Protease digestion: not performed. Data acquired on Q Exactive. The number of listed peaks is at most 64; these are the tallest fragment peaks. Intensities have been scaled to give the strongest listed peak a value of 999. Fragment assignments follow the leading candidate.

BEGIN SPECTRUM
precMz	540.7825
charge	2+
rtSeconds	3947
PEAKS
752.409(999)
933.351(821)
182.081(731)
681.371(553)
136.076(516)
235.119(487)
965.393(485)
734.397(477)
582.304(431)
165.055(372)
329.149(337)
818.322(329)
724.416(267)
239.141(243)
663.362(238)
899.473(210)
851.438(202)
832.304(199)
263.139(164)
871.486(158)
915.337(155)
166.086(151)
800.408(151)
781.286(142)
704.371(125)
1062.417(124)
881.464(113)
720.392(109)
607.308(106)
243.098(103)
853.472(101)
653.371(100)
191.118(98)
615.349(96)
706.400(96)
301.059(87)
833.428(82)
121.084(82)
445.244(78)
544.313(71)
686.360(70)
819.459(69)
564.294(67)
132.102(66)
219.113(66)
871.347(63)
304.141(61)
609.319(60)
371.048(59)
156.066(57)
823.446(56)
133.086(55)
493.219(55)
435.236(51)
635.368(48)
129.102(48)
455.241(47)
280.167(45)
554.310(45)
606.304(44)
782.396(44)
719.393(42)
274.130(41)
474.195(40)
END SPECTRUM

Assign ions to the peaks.
182.081 y1, 329.149 y2, 235.119 b2, 435.236 b4, 582.304 b5, 681.371 b6, 752.409 b7, 899.473 b8, 304.141 b3-H2O, 564.294 b5-H2O, 663.362 b6-H2O, 734.397 b7-H2O, 881.464 b8-H2O, 554.310 a5, 724.416 a7, 871.486 a8, 191.118 int(AF-CO), 219.113 int(AF), 445.244 int(PSLF), 544.313 int(PSLFV), 615.349 int(PSLFVA), 136.076 imm Y

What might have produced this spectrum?
HPSLFVAFY - confident

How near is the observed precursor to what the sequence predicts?
theoretical_mz=540.7793; error=+5.9 ppm.

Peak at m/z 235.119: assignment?
m/z 235.119 corresponds to b2, i.e. the first 2 residues (HP), charge 1+.

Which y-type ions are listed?
y1 and y2.

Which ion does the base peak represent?
Peak at m/z 752.409, assigned b7: the first 7 residues (HPSLFVA), charge 1+.